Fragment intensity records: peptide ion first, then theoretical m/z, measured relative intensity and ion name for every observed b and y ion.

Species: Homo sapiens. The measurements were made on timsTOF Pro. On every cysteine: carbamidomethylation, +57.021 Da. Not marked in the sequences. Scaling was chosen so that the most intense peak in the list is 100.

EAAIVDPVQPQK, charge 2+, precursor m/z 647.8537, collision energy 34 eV
[
372.224; 100 [y3+]
385.208; 99 [b4+]
811.431; 83 [y7+]
1023.583; 76 [y9+]
910.499; 72 [y8+]
923.483; 67 [b9+]
500.283; 66 [y4+]
696.356; 64 [b7+]
1094.620; 62 [y10+]
272.124; 51 [b3+]
696.404; 38 [y6+]
201.087; 7 [b2+]
]

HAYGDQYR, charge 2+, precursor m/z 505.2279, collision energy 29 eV
[
209.103; 100 [b2+]
872.390; 90 [y7+]
581.268; 74 [y4+]
466.241; 66 [y3+]
638.289; 64 [y5+]
544.215; 63 [b5+]
801.353; 63 [y6+]
338.182; 53 [y2+]
835.337; 53 [b7+]
]

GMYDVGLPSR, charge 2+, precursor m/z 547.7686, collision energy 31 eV
[
906.468; 100 [y8+]
743.405; 86 [y7+]
529.309; 84 [y5+]
628.378; 82 [y6+]
359.204; 64 [y3+]
736.333; 60 [b7+]
467.159; 45 [b4+]
472.288; 32 [y4+]
]

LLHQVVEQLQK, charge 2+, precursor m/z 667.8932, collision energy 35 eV
[
364.234; 100 [b3+]
591.361; 83 [b5+]
516.314; 68 [y4+]
492.293; 50 [b4+]
744.425; 50 [y6+]
843.493; 38 [y7+]
947.531; 38 [b8+]
819.472; 36 [b7+]
645.357; 27 [y5+]
690.430; 27 [b6+]
971.552; 10 [y8+]
]

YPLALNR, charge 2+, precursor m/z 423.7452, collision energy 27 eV
[
473.283; 100 [y4+]
586.367; 36 [y5+]
683.420; 32 [y6+]
289.162; 30 [y2+]
261.123; 25 [b2+]
558.329; 24 [b5+]
402.246; 19 [y3+]
]

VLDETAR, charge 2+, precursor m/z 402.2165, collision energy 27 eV
[
591.273; 100 [y5+]
476.246; 29 [y4+]
704.357; 23 [y6+]
328.187; 15 [b3+]
347.204; 12 [y3+]
246.156; 11 [y2+]
629.314; 6 [b6+]
]

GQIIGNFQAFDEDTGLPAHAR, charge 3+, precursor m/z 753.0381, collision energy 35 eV
[
551.305; 100 [y5+]
979.971; 94 [y18++]
923.429; 80 [y17++]
664.389; 50 [y6+]
721.410; 47 [y7+]
1328.623; 44 [y12+]
664.815; 41 [y12++]
1066.528; 40 [y10+]
533.767; 39 [y10++]
411.733; 39 [y8++]
837.897; 34 [y15++]
276.156; 34 [y5++]
1036.513; 34 [y19++]
937.485; 32 [y9+]
730.388; 32 [b7+]
246.156; 31 [y2+]
822.458; 31 [y8+]
383.215; 27 [y3+]
764.363; 27 [y14++]
412.255; 25 [b4+]
299.171; 24 [b3+]
1006.479; 23 [b19++]
1181.555; 22 [y11+]
700.334; 19 [y13++]
454.252; 18 [y4+]
894.919; 18 [y16++]
583.320; 15 [b6+]
1399.660; 13 [y13+]
929.484; 11 [b9+]
469.277; 10 [b5+]
]

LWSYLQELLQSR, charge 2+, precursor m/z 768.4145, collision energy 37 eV
[
873.479; 100 [y7+]
387.203; 87 [b3+]
300.171; 87 [b2+]
663.350; 72 [b5+]
1146.619; 70 [b9+]
920.451; 66 [b7+]
1236.658; 65 [y10+]
550.266; 56 [b4+]
616.378; 56 [y5+]
390.210; 44 [y3+]
986.563; 41 [y8+]
1149.626; 41 [y9+]
745.420; 22 [y6+]
]